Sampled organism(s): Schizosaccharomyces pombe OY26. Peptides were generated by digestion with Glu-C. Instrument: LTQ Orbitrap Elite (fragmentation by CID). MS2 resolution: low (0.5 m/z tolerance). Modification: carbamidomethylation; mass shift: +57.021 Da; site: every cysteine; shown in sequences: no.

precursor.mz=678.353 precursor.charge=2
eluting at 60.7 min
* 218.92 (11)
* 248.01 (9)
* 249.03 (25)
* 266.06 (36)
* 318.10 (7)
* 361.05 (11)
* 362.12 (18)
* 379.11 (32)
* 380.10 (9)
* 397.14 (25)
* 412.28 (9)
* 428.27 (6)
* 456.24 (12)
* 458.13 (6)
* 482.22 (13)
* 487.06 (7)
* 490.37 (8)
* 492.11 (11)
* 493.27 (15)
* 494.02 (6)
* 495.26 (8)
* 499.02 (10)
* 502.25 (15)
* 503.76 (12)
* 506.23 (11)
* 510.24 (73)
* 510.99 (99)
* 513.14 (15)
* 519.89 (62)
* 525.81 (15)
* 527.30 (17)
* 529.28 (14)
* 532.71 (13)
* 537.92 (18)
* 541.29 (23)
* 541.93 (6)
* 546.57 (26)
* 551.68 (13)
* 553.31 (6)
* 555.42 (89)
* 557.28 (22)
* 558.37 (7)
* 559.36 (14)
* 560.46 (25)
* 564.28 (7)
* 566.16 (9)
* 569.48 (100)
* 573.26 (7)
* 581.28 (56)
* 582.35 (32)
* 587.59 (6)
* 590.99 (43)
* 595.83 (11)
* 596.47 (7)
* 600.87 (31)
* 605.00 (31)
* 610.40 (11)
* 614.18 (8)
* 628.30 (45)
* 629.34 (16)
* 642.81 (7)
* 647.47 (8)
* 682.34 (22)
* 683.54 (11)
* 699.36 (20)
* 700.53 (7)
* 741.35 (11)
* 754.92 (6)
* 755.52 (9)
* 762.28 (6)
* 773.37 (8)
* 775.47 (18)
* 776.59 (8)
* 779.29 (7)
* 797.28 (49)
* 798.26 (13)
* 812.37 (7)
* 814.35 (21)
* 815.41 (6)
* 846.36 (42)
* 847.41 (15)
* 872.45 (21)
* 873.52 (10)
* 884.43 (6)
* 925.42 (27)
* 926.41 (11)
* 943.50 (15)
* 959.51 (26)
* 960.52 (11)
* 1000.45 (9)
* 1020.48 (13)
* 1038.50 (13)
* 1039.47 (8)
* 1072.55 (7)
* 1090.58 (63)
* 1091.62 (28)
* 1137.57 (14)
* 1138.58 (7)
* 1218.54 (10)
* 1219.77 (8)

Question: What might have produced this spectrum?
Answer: HQMIATDKLVAE (confidence 0.99)

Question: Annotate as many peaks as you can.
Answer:
248.01 b2-H2O
249.03 b2-NH3
266.06 b2
318.10 y3
379.11 b3-H2O
397.14 b3
482.22 a4
492.11 b4-H2O
493.27 b4-NH3
510.24 b4
519.89 b9^2+
541.29 y5-H2O
553.31 a5
559.36 y5
564.28 b5-NH3
569.48 b10^2+
581.28 b5
605.00 b11^2+
682.34 b6
775.47 y7
776.59 y7 isotope
779.29 b7-H2O
797.28 b7
798.26 b7 isotope
846.36 y8
847.41 y8 isotope
925.42 b8
926.41 b8 isotope
959.51 y9
960.52 y9 isotope
1020.48 b9-H2O
1038.50 b9
1039.47 b9 isotope
1072.55 y10-H2O
1090.58 y10
1091.62 y10 isotope
1137.57 b10
1138.58 b10 isotope
1218.54 y11